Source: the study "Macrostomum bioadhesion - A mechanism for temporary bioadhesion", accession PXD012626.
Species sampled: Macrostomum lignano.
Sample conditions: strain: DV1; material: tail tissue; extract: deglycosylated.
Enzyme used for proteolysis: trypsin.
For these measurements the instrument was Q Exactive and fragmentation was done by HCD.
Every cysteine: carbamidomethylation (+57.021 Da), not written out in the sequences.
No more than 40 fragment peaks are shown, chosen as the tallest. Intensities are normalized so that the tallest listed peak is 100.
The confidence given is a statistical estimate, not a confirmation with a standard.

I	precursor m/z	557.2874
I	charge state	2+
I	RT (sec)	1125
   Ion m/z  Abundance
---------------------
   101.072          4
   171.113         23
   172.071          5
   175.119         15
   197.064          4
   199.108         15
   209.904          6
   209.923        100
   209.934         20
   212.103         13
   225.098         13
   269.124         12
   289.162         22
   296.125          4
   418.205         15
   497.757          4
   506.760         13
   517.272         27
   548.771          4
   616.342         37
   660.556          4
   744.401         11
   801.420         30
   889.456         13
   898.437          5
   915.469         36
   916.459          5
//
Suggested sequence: TPNGQVVENR
Confidence: high, 99%
Molecular formula: C45H76N16O17
Theoretical neutral mass: 1112.5574 Da
Backbone bonds with an ion: 9 of 9
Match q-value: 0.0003
Residues whose order the peaks leave open: none
Peak assignments: 101.072: Imm-Q, 171.113: a2, 172.071: NG internal, 175.119: y1, 199.108: b2, 212.103: PN internal, 269.124: PNG internal, 289.162: y2, 296.125: b3-NH3, 418.205: y3, 497.757: y9-H2O^2+, 506.760: y9^2+, 517.272: y4, 548.771: p-NH3^2+, 616.342: y5, 744.401: y6, 801.420: y7, 898.437: y8-NH3, 915.469: y8